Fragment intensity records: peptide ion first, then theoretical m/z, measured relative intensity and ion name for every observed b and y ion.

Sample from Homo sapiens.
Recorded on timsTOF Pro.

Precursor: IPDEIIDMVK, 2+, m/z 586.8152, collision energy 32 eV
{326.171, 65} b3|{455.214, 100} b4|{492.249, 66} y4|{568.298, 59} b5|{605.333, 60} y5
{718.417, 75} y6|{796.409, 35} b7|{847.459, 57} y7|{927.449, 45} b8|{962.486, 94} y8
{1059.539, 73} y9

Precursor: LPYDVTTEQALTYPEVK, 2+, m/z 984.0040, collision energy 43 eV
{374.207, 41} b3|{472.277, 76} y4|{489.234, 79} b4|{588.303, 100} b5|{635.340, 72} y5
{689.350, 40} b6|{736.388, 70} y6|{790.398, 20} b7|{849.472, 37} y7|{919.441, 26} b8
{920.509, 43} y8|{1047.499, 41} b9|{1048.567, 22} y9|{1118.536, 36} b10|{1177.610, 31} y10
{1231.620, 41} b11|{1278.658, 45} y11|{1332.668, 34} b12|{1379.705, 16} y12|{1478.774, 36} y13
{1495.731, 20} b13

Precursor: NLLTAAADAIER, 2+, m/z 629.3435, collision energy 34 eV
{228.134, 52} b2|{341.218, 27} b3|{417.246, 43} y3|{442.266, 55} b4|{488.283, 34} y4
{513.303, 45} b5|{603.310, 22} y5|{655.377, 18} b7|{674.347, 40} y6|{745.384, 76} y7
{816.421, 100} y8|{917.469, 76} y9|{1030.553, 75} y10

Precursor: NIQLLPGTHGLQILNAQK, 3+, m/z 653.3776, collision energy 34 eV
{275.171, 100} y2|{346.208, 42} y3|{460.251, 58} y4|{469.277, 18} b4|{516.285, 49} b10++
{561.325, 67} y10++|{573.336, 84} y5|{686.420, 54} y6|{688.886, 50} y13++|{693.399, 52} b13++
{745.428, 59} y14++|{814.478, 95} y7|{865.999, 8} y16++|{927.562, 47} y8

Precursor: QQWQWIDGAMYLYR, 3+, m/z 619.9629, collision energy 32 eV
{338.182, 66} y2|{373.189, 100} y5++|{451.266, 92} y3|{571.262, 45} b4|{614.330, 71} y4
{708.342, 18} y11++|{745.370, 71} y5|{757.342, 93} b5|{816.407, 54} y6|{873.429, 45} y7
{988.456, 50} y8|{1101.540, 37} y9

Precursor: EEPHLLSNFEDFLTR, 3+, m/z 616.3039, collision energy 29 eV
{389.251, 43} y3|{493.204, 19} b4|{521.254, 39} y8++|{536.319, 100} y4|{606.288, 26} b5
{651.346, 34} y5|{719.372, 52} b6|{780.389, 64} y6|{794.910, 40} y13++|{806.404, 17} b7
{920.447, 32} b8|{927.457, 64} y7|{1241.616, 23} y10

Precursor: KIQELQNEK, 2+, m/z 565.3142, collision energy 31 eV
{276.155, 8} y2|{370.245, 100} b3|{518.257, 46} y4|{740.430, 79} b6|{760.384, 48} y6
{854.473, 83} b7|{888.442, 55} y7|{1001.526, 93} y8

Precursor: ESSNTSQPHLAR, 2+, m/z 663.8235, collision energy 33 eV
{359.240, 61} y3|{593.352, 100} y5|{721.410, 41} y6|{808.442, 42} y7|{909.490, 55} y8

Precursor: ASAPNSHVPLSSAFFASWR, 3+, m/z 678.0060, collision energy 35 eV
{333.154, 50} b7++|{333.672, 70} y5++|{361.198, 43} y2|{407.206, 46} y6++|{431.214, 83} b9++
{448.230, 39} y3|{519.267, 51} y4|{531.272, 43} b11++|{610.307, 32} b13++|{634.825, 51} y11++
{665.300, 79} b7|{666.336, 100} y5|{684.359, 49} y12++|{752.888, 59} y13++|{764.369, 65} b8
{813.404, 74} y6|{853.426, 60} y15++|{861.421, 31} b9|{884.441, 43} y7|{901.952, 49} y16++
{929.450, 5} b18++|{937.471, 47} y17++|{971.473, 39} y8|{974.505, 24} b10|{980.987, 38} y18++
{1058.505, 29} y9|{1061.537, 32} b11|{1171.589, 17} y10|{1219.607, 24} b13|{1268.642, 24} y11